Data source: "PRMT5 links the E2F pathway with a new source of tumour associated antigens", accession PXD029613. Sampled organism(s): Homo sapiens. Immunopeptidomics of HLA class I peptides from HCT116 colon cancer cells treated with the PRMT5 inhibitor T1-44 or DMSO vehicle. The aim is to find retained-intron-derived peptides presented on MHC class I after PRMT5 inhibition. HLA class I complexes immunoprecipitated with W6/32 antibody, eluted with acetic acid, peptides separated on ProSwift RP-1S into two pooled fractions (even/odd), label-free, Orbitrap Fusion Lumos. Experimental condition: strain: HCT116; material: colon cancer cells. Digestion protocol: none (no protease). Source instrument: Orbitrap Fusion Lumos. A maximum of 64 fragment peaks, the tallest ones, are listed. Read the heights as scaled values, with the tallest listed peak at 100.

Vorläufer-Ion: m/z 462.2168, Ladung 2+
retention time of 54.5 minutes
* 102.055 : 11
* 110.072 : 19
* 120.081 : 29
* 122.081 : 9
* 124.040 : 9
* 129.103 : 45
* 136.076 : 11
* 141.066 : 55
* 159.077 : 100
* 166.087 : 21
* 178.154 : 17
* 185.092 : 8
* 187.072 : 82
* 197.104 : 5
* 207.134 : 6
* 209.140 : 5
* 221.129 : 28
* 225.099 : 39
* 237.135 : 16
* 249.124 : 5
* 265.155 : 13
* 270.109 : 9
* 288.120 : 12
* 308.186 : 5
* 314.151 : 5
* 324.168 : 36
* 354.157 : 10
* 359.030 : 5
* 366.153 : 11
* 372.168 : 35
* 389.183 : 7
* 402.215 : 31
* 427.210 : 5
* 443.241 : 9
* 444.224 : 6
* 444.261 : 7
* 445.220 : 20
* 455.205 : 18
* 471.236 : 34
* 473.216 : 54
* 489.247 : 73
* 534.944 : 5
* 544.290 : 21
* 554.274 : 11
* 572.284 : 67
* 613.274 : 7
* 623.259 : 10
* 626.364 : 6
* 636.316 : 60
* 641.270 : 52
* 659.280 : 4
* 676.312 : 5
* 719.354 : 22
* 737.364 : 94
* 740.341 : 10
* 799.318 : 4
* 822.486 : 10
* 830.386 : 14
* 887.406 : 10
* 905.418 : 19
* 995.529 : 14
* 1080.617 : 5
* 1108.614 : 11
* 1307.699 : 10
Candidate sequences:
* GETFSHVF [0.99]
PTMs: none; Calculated mass: 922.4185 Da; Intensity explained: 65%; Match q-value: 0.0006; Protein match: DNA polymerase alpha catalytic subunit (POLA1, P09884); Species: Homo sapiens; Order not shown by the fragments: G1-E2
Ions assigned:
  159.08 a2
  737.36 y6
  187.07 b2
  489.25 y4
  636.32 y5
  473.22 TFSH internal
  641.27 b6-H2O
  225.10 SH internal
  324.17 SHV internal
  372.17 FSH internal
  471.24 y4-H2O
  402.22 y3
  120.08 imm F
  221.13 TF-CO internal
  719.35 y6-H2O
  166.09 y1
  110.07 imm H
  237.14 HV internal
  265.16 y2
  288.12 b3
  102.06 imm E
  354.16 FSH-H2O internal
  740.34 b7-H2O
  270.11 b3-H2O
  249.12 TF internal
  197.10 SH-CO internal
  209.14 HV-CO internal
  659.28 b6